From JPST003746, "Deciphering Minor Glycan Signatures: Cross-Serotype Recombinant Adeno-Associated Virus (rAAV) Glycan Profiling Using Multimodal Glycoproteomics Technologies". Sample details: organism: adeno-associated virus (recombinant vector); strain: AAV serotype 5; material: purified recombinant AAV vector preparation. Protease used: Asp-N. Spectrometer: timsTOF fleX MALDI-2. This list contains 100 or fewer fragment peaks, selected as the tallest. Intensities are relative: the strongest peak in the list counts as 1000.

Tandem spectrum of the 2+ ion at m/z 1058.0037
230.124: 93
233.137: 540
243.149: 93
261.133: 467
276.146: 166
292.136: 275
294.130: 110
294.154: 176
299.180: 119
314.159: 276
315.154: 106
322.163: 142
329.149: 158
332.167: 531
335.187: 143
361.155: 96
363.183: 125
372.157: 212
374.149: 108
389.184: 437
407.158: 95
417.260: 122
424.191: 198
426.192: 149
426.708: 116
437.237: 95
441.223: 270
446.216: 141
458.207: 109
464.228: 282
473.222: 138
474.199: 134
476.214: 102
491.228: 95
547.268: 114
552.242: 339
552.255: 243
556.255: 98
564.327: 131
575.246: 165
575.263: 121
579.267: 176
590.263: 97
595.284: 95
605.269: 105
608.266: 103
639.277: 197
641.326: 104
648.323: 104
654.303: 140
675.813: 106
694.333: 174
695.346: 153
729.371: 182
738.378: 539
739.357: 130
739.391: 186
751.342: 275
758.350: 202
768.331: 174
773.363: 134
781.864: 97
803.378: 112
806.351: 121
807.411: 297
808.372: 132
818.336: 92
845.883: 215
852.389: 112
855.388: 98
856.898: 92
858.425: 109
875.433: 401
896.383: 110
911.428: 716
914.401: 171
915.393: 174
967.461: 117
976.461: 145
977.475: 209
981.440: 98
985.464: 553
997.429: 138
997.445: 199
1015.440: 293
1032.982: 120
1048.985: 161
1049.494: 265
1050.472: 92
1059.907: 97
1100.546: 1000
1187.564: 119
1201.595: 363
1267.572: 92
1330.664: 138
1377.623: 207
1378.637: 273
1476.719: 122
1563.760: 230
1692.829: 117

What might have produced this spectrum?
  YPYQSFQTPQHPSFLFQ (0.99)

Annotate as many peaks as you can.
- 641.326: y5
- 738.378: y6
- 875.433: y7
- 1100.546: y9
- 1201.595: y10
- 1476.719: y12
- 1563.760: y13
- 976.461: y16²⁺
- 424.191: b3
- 552.242: b4
- 639.277: b5
- 914.401: b7
- 1015.440: b8
- 1377.623: b11
- 911.428: b15²⁺
- 773.363: y13-H2O²⁺
- 967.461: y16-H2O²⁺
- 768.331: b6-H2O
- 896.383: b7-H2O
- 997.445: b8-H2O
- 845.883: b14-H2O²⁺
- 1048.985: precursor-H2O²⁺
- 1049.494: precursor-NH3²⁺
- 476.214: internal-PYQS
- 751.342: internal-PYQSFQ
- 1378.637: b11+i

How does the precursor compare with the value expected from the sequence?
m/z calculated: 1058.0022. Resulting error: +1.5 ppm.